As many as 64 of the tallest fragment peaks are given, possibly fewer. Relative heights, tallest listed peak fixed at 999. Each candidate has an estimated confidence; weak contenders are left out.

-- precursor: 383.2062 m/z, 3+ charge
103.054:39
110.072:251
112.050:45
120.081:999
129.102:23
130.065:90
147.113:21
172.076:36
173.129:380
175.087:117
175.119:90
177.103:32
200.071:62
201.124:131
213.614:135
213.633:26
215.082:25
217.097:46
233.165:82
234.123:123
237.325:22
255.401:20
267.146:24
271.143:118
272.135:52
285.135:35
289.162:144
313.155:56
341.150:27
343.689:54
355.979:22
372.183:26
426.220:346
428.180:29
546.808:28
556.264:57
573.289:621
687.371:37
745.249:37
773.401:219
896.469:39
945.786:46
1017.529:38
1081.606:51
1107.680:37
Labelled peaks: 175.119 -> y1 | 289.162 -> y2 | 426.220 -> y3 | 213.614 -> y3^2+ | 573.289 -> y4 | 343.689 -> y5^2+ | 773.401 -> y6 | 272.135 -> y2-NH3 | 556.264 -> y4-NH3 | 234.123 -> a2 | 173.129 -> internal LS-CO | 201.124 -> internal LS | 285.135 -> internal FH | 110.072 -> H immonium | 120.081 -> F immonium
Call: NFLSLFHNR
Estimated confidence: secure, 99%
Mods: none
Matched intensity: 74%
Backbone bonds with an ion: 6 of 8
Protein: MFS transporter (TPE_1091, S5ZLZ5)
Location: 225-233

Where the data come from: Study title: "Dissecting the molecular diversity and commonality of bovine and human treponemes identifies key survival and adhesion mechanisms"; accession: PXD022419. The sample: organism: Treponema pedis; material: cell pellet. Digestion of the proteins employed trypsin. Spectrometer: Q Exactive.